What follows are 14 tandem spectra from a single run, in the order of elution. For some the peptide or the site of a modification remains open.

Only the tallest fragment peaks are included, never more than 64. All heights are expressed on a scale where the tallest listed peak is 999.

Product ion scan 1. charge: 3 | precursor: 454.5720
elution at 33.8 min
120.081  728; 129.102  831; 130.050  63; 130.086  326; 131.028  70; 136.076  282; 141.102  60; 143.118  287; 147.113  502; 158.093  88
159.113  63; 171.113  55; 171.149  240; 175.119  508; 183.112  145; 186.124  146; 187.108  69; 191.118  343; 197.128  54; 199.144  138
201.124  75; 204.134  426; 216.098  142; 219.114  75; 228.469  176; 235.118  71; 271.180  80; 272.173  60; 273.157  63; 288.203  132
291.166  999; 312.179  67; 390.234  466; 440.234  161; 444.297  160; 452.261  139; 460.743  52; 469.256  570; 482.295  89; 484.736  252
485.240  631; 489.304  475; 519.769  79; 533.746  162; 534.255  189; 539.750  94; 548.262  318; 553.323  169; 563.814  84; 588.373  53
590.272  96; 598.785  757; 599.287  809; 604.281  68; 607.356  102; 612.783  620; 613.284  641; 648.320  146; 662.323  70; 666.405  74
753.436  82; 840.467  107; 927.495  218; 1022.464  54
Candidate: AFSQSSSLIQHR at M+1
Estimated probability: 0.99
Modified residues: none | Calculated monoisotopic mass: 1359.6895 Da | Backbone bonds with an ion: 9 of 11 | Order not shown by the fragments: A1-F2, S3-Q4
Fragment matches:
120.081 → immonium F
158.093 → y1-NH3
175.119 → y1
191.118 → a2
219.114 → b2
312.179 → y2
440.234 → y3
519.769 → y9-NH3²⁺
553.323 → y4
666.405 → y5
753.436 → y6
840.467 → y7
927.495 → y8

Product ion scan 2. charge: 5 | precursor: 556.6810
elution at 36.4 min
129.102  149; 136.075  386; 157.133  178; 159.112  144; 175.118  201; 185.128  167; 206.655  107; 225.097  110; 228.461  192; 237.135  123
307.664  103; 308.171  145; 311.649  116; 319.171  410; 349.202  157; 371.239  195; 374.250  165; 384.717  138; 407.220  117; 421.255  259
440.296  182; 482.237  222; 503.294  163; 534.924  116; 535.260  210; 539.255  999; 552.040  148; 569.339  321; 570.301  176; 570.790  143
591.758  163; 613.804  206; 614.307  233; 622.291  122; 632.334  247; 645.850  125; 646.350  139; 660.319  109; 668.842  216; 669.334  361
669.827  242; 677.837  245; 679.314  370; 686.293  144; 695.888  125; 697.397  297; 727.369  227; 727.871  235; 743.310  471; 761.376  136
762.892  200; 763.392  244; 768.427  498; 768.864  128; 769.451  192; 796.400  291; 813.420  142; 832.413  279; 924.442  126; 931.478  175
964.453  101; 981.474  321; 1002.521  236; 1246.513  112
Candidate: none found

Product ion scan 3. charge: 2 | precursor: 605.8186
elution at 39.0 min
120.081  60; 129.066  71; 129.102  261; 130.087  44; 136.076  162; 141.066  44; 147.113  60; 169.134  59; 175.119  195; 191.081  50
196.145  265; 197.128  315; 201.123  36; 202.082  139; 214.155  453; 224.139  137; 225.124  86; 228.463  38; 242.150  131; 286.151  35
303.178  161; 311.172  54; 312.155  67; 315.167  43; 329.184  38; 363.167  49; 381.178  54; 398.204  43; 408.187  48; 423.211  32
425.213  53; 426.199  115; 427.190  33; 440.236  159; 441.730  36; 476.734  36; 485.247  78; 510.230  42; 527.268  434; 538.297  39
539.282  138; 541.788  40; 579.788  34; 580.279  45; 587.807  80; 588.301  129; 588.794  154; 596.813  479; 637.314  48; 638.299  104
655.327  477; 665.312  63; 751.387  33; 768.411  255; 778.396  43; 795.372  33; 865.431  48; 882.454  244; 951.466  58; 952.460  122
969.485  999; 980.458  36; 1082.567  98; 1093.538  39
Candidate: QLSNLQSHQR
Estimated probability: 0.99
Modified residues: none | Calculated monoisotopic mass: 1209.6214 Da | Backbone bonds with an ion: 9 of 9 | Order not shown by the fragments: none
Fragment matches:
175.119 → y1
201.123 → int LS
202.082 → int SN
214.155 → a2
224.139 → b2-H2O
225.124 → b2-NH3
242.150 → b2
286.151 → y2-NH3
303.178 → y2
311.172 → b3-H2O
312.155 → b3-NH3
315.167 → int LSN
329.184 → b3
423.211 → y3-NH3
425.213 → b4-H2O
426.199 → b4-NH3
440.236 → y3
441.730 → y7²⁺
476.734 → y8-NH3²⁺
485.247 → y8²⁺
527.268 → y4
538.297 → b5-H2O
539.282 → b5-NH3
541.788 → y9²⁺
596.813 → parent-H2O²⁺
637.314 → y5-H2O
638.299 → y5-NH3
655.327 → y5
751.387 → y6-NH3
768.411 → y6
865.431 → y7-NH3
882.454 → y7
951.466 → y8-H2O
952.460 → y8-NH3
969.485 → y8
1082.567 → y9

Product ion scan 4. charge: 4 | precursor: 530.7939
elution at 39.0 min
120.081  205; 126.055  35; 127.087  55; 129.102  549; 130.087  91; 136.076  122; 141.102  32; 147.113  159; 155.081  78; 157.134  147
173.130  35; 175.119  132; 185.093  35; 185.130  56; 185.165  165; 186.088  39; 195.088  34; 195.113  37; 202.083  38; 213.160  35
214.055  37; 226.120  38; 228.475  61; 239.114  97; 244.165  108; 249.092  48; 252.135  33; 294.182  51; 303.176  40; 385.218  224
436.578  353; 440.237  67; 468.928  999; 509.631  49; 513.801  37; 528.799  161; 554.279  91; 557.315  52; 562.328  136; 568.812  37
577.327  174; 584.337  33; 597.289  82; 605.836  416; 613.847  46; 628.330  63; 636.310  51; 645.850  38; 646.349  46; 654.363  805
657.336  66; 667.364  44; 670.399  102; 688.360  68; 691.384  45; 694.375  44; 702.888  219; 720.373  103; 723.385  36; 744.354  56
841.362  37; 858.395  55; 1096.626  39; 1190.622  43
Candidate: SSKPLAPNSNPPTKDSLLPR at M+1
Estimated probability: 0.45
Competing matches: something unlisted (prob. 0.55)
Fragment matches:
175.119 → y1
513.801 → y9²⁺
562.328 → y10²⁺
584.337 → b6
1190.622 → b12

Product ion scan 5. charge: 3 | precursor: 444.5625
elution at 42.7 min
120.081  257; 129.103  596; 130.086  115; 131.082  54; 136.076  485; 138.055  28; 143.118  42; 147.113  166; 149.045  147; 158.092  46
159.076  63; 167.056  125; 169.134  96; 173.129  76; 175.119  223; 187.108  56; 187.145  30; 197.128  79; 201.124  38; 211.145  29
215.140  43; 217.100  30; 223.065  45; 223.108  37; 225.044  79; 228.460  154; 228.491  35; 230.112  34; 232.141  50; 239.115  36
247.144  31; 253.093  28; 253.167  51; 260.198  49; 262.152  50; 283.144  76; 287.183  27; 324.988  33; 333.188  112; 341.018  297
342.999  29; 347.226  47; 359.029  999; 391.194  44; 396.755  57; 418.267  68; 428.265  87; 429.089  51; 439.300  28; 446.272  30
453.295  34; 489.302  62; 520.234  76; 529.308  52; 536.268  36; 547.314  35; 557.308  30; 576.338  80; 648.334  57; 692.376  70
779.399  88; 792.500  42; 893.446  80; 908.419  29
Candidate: unknown

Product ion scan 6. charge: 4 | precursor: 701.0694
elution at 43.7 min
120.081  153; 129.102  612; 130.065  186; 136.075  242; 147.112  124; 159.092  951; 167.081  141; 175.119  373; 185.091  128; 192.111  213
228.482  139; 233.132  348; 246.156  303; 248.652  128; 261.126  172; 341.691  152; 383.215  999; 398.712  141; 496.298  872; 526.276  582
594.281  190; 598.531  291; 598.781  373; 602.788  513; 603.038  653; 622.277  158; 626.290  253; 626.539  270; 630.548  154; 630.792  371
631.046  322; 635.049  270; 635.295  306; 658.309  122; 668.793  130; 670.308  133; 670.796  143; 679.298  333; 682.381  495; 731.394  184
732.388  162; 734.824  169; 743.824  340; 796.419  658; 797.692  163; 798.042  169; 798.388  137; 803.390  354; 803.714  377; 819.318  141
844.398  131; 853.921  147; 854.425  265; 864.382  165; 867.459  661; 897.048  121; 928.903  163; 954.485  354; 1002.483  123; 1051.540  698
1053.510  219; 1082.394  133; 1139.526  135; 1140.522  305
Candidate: IC[Trioxidation]EGSEDKERPDQTNPSANWLHAR
Estimated probability: 0.25
Competing matches: something unlisted (prob. 0.75)
Fragment matches:
159.092 → immonium W
167.081 → int PS-H2O
175.119 → y1
185.091 → int PS
192.111 → y3²⁺
246.156 → y2
248.652 → y4²⁺
341.691 → y5²⁺
383.215 → y3
398.712 → y6²⁺
496.298 → y4
526.276 → y9²⁺
602.788 → y21⁴⁺
603.038 → y21⁴⁺ iso1
635.049 → y22⁴⁺
635.295 → y22⁴⁺ iso1
682.381 → y5
796.419 → y6
803.390 → y21³⁺
867.459 → y7
954.485 → y8
1051.540 → y9

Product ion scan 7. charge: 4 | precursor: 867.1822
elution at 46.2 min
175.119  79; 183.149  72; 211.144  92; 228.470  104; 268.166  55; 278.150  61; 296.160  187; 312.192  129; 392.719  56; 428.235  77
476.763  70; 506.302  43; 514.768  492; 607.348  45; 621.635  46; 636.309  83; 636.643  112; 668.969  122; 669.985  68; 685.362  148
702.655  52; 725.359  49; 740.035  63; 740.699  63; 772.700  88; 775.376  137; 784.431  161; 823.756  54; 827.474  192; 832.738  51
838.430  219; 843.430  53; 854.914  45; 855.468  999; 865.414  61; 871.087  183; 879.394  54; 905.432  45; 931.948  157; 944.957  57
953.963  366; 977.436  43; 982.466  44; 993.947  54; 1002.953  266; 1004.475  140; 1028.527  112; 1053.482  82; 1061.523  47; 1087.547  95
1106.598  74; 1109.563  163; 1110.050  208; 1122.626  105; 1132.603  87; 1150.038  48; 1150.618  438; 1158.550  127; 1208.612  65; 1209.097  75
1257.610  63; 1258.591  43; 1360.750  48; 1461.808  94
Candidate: LRGTQEVAPPTPLTPTSHTANTS[Phospho]PRPVSGMER
Estimated probability: 0.80
Competing matches: LRGTQEVAPPTPLTPTS[Phospho]HTANTSPRPVSGMER (prob. 0.05); something unlisted (prob. 0.15)
Fragment matches for the first candidate:
175.119 → y1
183.149 → int PL-CO
211.144 → int PL
268.166 → int VAP
278.150 → int PPT-H2O
296.160 → int PPT
312.192 → int TPL
392.719 → b7²⁺
428.235 → b8²⁺
476.763 → b9²⁺
514.768 → y9²⁺
607.348 → int PPTPLT
668.969 → y18³⁺
685.362 → b6
702.655 → y19³⁺
772.700 → y21³⁺
775.376 → y7
784.431 → b7
827.474 → a8
838.430 → b8-NH3
854.914 → y16-H3PO4²⁺
855.468 → b8
871.087 → y24³⁺
905.432 → y17-H3PO4²⁺
953.963 → y18-H3PO4²⁺
993.947 → y18-H2O²⁺
1002.953 → y18²⁺
1004.475 → y19-H3PO4²⁺
1028.527 → y9
1053.482 → y19²⁺
1109.563 → y21-H3PO4²⁺
1122.626 → a11
1132.603 → b11-H2O
1150.038 → y21-NH3²⁺
1150.618 → b11
1158.550 → y21²⁺
1208.612 → y23-H3PO4²⁺
1257.610 → y23²⁺
1360.750 → b13
1461.808 → b14

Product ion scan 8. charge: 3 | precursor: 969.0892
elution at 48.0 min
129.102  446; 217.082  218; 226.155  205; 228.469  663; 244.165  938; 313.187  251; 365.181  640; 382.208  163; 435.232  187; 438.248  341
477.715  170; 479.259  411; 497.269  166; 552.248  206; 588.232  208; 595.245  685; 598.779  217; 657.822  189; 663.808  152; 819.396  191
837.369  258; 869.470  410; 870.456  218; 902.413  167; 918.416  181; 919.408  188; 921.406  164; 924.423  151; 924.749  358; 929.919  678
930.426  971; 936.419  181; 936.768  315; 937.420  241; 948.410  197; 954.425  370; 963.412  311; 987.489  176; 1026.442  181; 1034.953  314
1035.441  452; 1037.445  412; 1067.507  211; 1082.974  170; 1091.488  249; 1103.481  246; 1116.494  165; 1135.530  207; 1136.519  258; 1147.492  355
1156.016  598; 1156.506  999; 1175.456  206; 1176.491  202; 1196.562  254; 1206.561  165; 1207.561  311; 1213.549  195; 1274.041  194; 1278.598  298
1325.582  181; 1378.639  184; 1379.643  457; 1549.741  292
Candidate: KTAHNSEADLEESFNEHELEPSS[Phospho]PK
Estimated probability: 0.90
Modified residues: phosphorylation on S23 | Calculated monoisotopic mass: 2904.2451 Da | Backbone bonds with an ion: 10 of 24 | Order not shown by the fragments: K1-H4, N5-D9, S13-E16, H17-E18, P21-S23, P24-K25
Fragment matches:
129.102 → y1-H2O
226.155 → y2-H2O
244.165 → y2
313.187 → y3-H3PO4
438.248 → b4
477.715 → b9²⁺
497.269 → y5-H3PO4
552.248 → y9²⁺
595.245 → y5
598.779 → b11²⁺
837.369 → y7
936.419 → parent-H3PO4³⁺
948.410 → y8-H2O
954.425 → b9
963.412 → parent-NH3³⁺
1026.442 → b18-NH3²⁺
1034.953 → b18²⁺
1067.507 → b10
1082.974 → b19-NH3²⁺
1091.488 → b19²⁺
1103.481 → y9
1147.492 → b20-NH3²⁺
1156.016 → b20²⁺
1196.562 → b11
1325.582 → b12

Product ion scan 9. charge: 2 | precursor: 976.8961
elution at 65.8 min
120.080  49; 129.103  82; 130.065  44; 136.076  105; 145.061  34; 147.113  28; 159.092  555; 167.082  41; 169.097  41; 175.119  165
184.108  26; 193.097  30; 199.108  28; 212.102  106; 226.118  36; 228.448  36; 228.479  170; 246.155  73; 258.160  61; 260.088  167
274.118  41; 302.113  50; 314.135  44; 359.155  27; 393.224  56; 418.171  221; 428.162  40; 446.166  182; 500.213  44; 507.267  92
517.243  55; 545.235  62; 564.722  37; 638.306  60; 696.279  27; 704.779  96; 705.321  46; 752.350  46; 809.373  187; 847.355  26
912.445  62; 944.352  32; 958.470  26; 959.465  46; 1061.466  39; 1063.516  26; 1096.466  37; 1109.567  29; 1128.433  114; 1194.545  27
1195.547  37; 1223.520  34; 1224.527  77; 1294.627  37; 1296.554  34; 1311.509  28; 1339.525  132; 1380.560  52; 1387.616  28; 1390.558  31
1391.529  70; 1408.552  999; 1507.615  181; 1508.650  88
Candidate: SGDWVCP[Oxidation]NPS[Dehydrated]CGNMNFAR
Estimated probability: 0.50
Competing matches: SGDWVCPNP[Oxidation]S[Dehydrated]CGNMNFAR (prob. 0.40)
Fragment matches for the first candidate:
120.080 → immonium F
145.061 → b2
159.092 → immonium W
167.082 → int PS[Dehydrated]
175.119 → y1
184.108 → int NP-CO
212.102 → int NP
246.155 → y2
260.088 → b3
274.118 → int DW-CO
302.113 → int DW
393.224 → y3
418.171 → a4
428.162 → int CP[Oxidation]NP
446.166 → b4
507.267 → y4
517.243 → a5
545.235 → b5
638.306 → y5
704.779 → y13²⁺
752.350 → y6
809.373 → y7
847.355 → y15²⁺
1391.529 → y13-NH3
1408.552 → y13
1507.615 → y14

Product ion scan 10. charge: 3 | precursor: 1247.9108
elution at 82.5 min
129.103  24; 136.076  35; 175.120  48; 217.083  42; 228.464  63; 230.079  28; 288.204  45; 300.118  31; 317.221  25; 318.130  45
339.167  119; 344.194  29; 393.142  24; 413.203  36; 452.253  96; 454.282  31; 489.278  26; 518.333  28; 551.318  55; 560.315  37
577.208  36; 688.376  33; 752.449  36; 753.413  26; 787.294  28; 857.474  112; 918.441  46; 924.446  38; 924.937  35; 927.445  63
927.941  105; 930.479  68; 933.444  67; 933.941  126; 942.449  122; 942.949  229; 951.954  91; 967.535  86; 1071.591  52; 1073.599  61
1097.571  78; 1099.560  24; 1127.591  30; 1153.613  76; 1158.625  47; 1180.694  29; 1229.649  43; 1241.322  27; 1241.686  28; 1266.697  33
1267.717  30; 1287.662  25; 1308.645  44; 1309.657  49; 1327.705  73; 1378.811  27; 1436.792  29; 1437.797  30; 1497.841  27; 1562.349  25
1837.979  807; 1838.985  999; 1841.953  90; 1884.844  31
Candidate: TDTLGLSCGVGSGN[Deamidated]CSNSSSSNFEGLLWSQGQLHGLK
Estimated probability: 0.30
Competing matches: TDTLGLSCGVGSGNCSN[Deamidated]SSSSNFEGLLWSQGQLHGLK (prob. 0.25); TDTLGLSCGVGSGNCSNSSSSN[Deamidated]FEGLLWSQGQLHGLK (prob. 0.25); TDTLGLSCGVGSGNCSNSSSSNFEGLLWSQGQLHGLK at M+1 (prob. 0.10)
Fragment matches for the first candidate:
129.103 → y1-H2O
217.083 → b2
300.118 → b3-H2O
317.221 → y3
318.130 → b3
413.203 → b4-H2O
454.282 → y4
752.449 → y7
967.535 → y9
1153.613 → y10
1266.697 → y11
1436.792 → y13
1437.797 → y13 iso1

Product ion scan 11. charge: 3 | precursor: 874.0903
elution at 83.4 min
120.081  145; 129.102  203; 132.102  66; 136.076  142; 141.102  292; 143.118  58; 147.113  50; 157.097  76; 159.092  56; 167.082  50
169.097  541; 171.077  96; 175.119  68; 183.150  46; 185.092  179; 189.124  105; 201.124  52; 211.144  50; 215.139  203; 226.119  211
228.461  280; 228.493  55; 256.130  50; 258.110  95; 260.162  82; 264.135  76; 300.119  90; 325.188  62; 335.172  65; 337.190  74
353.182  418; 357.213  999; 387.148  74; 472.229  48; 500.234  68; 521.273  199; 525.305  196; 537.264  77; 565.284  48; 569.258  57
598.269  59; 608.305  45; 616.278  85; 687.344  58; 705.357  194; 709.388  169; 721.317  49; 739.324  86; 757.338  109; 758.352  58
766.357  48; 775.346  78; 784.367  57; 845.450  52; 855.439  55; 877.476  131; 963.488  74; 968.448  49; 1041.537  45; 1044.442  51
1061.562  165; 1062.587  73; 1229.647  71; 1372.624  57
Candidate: STSPSDSLPCSLAGSPAPSPAPSPAPAGL at M+1
Estimated probability: 0.90
Modified residues: none | Calculated monoisotopic mass: 2618.2534 Da | Backbone bonds with an ion: 10 of 28 | Order not shown by the fragments: S1-L8, P9-S15, P16-A17, P18-S19, P20-A21, P22-S23, P24-A25
Fragment matches:
132.102 → y1
171.077 → b2-H2O
189.124 → y2
226.119 → int PAG
256.130 → int SPA
258.110 → b3-H2O
260.162 → y3
300.119 → int PSD
337.190 → int PAPA
353.182 → int SPAP
357.213 → y4
387.148 → int SPSD
500.234 → int PSDSL
521.273 → int PAPSPA
525.305 → y6
537.264 → int PSPAPS
709.388 → y8
757.338 → b8-H2O
775.346 → b8
877.476 → y10
1044.442 → b11-H2O
1061.562 → y12
1229.647 → y14

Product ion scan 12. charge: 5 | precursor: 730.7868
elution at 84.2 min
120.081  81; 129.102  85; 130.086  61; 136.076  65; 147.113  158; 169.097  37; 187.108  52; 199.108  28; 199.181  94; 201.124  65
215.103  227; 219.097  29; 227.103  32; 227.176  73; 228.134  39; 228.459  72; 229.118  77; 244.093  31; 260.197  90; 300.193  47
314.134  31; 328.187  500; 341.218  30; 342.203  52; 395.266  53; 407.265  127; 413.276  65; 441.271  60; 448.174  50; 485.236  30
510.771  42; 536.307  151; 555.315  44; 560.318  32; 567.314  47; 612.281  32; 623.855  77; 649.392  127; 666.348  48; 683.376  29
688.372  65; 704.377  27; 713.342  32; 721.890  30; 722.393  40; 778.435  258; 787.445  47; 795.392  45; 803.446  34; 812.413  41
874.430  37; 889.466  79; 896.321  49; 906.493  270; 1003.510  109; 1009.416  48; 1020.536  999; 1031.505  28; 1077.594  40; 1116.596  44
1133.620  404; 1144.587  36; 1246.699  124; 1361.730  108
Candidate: QSSDSHGVDILTPESPIFHSPILLEENGLFLKK at M+2
Estimated probability: 0.50
Competing matches: something unlisted (prob. 0.50)
Fragment matches:
120.081 → immonium F
129.102 → y1-H2O
130.086 → y1-NH3
147.113 → y1
448.174 → b9-H2O²⁺
612.281 → b12-NH3²⁺
803.446 → y21³⁺
896.321 → b9-NH3
1009.416 → b10-NH3
1077.594 → y9
1246.699 → y22-NH3²⁺

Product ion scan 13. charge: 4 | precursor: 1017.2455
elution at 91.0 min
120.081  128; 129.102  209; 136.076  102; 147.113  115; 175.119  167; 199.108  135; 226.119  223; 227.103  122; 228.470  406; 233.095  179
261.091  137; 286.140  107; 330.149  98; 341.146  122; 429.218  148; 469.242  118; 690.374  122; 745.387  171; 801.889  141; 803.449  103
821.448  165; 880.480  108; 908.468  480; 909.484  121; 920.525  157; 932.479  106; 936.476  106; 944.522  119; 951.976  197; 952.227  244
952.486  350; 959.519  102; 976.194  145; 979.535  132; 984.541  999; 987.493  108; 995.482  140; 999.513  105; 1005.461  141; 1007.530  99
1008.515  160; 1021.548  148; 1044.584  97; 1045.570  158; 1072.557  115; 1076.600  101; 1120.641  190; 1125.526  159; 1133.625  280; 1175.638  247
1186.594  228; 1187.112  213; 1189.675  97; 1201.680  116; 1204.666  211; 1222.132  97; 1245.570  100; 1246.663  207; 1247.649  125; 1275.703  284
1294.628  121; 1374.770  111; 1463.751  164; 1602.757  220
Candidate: MEPENKYLPELM[Oxidation]AEKDSLDPSFTHAMQLLTAEIEK at M+1
Estimated probability: 0.90
Modified residues: oxidation on M12 | Calculated monoisotopic mass: 4063.9469 Da | Backbone bonds with an ion: 9 of 34 | Order not shown by the fragments: M1-E2, P3-L8, P9-D19, P20-H24, Q27-L28, T30-E34
Fragment matches:
120.081 → immonium F
129.102 → y1-H2O
136.076 → immonium Y
147.113 → y1
233.095 → a2
261.091 → b2
330.149 → a3
341.146 → int PEN
469.242 → int PENK
690.374 → y6
745.387 → int PENKYL
803.449 → y7
908.468 → y16²⁺
951.976 → y33⁴⁺
952.227 → y33⁴⁺ iso1
952.486 → y33⁴⁺ iso2
1005.461 → b8
1044.584 → y9
1125.526 → b19²⁺
1175.638 → y10
1246.663 → y11

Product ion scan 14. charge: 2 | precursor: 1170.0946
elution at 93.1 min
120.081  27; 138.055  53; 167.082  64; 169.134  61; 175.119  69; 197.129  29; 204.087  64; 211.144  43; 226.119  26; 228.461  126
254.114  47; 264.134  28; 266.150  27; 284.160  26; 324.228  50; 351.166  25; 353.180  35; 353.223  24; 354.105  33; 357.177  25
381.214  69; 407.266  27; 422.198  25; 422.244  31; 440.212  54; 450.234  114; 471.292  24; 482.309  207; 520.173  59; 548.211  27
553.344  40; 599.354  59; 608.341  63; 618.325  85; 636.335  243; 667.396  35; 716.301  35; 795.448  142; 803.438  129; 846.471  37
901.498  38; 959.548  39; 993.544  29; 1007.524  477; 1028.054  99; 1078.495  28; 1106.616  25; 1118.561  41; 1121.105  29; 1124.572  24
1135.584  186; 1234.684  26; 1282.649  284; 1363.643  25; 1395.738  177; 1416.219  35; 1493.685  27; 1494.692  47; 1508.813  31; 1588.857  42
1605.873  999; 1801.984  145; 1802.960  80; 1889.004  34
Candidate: SVS[Phospho]PSPVPLLFQPDQNAPPIR
Estimated probability: 0.95
Modified residues: phosphorylation on S3 | Calculated monoisotopic mass: 2338.1722 Da | Backbone bonds with an ion: 14 of 20 | Order not shown by the fragments: S1-S3, P6-V7, P13-D14, P18-I20
Fragment matches:
120.081 → immonium F
169.134 → int PV-CO
175.119 → y1
197.129 → int PV
211.144 → int PL
226.119 → int QP
266.150 → int APP
284.160 → int SPV
324.228 → int PLL
353.180 → b4-H3PO4
354.105 → b3
381.214 → int PSPV
407.266 → int PVPL
440.212 → b5-H3PO4
482.309 → y4
520.173 → b5-H2O
553.344 → y5
599.354 → int PLLFQ
636.335 → b7-H3PO4
667.396 → y6
716.301 → b7-H2O
795.448 → y7
803.438 → y14²⁺
846.471 → b9-H3PO4
901.498 → y16²⁺
959.548 → b10-H3PO4
993.544 → y18²⁺
1007.524 → y9
1028.054 → y19-H3PO4²⁺
1106.616 → b11-H3PO4
1118.561 → y10-NH3
1121.105 → parent-H3PO4²⁺
1135.584 → y10
1234.684 → b12-H3PO4
1282.649 → y11
1395.738 → y12
1508.813 → y13
1588.857 → y14-NH3
1605.873 → y14
1801.984 → y16
1889.004 → y17

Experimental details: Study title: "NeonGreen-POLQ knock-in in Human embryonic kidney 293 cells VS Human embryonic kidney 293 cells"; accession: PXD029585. Sample source (organism): Homo sapiens. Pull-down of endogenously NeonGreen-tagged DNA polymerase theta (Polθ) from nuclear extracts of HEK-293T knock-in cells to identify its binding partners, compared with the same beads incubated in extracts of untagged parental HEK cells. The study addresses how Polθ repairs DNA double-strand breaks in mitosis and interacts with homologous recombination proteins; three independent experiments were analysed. Protease used: trypsin. Fragmentation was carried out by HCD, with Orbitrap Exploris 480 as the instrument.